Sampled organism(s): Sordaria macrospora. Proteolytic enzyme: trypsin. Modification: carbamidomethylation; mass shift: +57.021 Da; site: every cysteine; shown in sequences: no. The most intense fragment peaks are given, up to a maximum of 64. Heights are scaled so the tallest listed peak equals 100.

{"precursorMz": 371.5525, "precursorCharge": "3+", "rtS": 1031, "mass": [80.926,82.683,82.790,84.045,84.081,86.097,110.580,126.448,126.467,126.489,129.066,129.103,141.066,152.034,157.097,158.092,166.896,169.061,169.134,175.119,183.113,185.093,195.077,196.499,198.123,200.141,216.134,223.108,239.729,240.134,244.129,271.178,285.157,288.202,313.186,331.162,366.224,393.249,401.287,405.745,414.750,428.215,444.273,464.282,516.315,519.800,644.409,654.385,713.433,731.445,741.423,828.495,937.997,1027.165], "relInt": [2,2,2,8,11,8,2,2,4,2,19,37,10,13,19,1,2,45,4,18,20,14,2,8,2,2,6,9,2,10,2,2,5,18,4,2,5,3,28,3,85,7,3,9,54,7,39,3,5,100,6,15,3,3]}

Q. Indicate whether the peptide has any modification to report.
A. No, nothing to report.

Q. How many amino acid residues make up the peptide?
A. The peptide is 10 residues long.

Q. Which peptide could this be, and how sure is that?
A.
- GQVPSKDILR (prob. 0.99)

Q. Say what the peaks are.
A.
y1+	175.119
y2+	288.202
y3+	401.287
y4+	516.315
y5+	644.409
y6+	731.445
y6++	366.224
y7+	828.495
y7++	414.750
y8++	464.282
b3+	285.157
y2-NH3+	271.178
y6-H2O+	713.433
y7-H2O++	405.745
y9-NH3++	519.800
b2-NH3+	169.061
a2+	158.092
int PS-CO	157.097
int PS	185.093
int SK-H2O	198.123
int SK	216.134
int KD	244.129
int PSK	313.186
int SKD	331.162
int PSKD	428.215
int PSKDIL	654.385
immonium Q-NH3	84.045
immonium K-NH3	84.081
immonium L/I	86.097

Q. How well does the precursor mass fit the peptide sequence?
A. Error in ppm: +0.6 (calculated m/z 371.5523).

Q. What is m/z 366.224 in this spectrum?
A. The signal at m/z 366.224 corresponds to y6++, namely the last 6 residues (SKDILR), charge 2+.